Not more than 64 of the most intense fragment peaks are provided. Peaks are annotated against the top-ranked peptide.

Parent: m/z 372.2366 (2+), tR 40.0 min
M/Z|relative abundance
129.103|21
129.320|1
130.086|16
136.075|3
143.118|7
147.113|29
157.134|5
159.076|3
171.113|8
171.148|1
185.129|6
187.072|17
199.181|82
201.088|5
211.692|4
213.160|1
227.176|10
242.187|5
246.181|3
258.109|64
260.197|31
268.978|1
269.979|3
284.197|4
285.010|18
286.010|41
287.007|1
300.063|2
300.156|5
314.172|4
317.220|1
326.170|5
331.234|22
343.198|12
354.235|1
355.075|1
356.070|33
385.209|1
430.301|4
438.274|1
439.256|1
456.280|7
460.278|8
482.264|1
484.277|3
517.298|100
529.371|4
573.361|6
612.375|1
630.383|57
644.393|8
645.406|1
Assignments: 147.113 y(1); 260.197 y(2); 331.234 y(3); 460.278 y(4); 517.298 y(5); 630.383 y(6); 227.176 b(2); 284.197 b(3); 484.277 b(5); 129.103 y(1)-H2O; 130.086 y(1)-NH3; 242.187 y(2)-H2O; 612.375 y(6)-H2O; 199.181 a(2); 456.280 a(5); 143.118 int. LG-CO; 157.134 int. AL-CO; 159.076 int. GE-CO; 171.113 int. LG; 185.129 int. AL; 187.072 int. GE; 201.088 int. EA; 258.109 int. GEA; 300.156 int. LGE; 314.172 int. EAL
Top candidate: LLGEALK
Certainty: 99%
Modifications: none
Precursor error: -0.3 ppm
Backbone bonds with an ion: 6 of 6
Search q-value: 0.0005
Order taken from the database: none

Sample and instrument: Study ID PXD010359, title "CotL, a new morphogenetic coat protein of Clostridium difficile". The analysed material came from Clostridioides difficile 630. Experimental condition: strain: 630; material: spores; extract: total spore proteins, urea 8 M. Proteins were digested with trypsin. Setup: Q Exactive HF, HCD.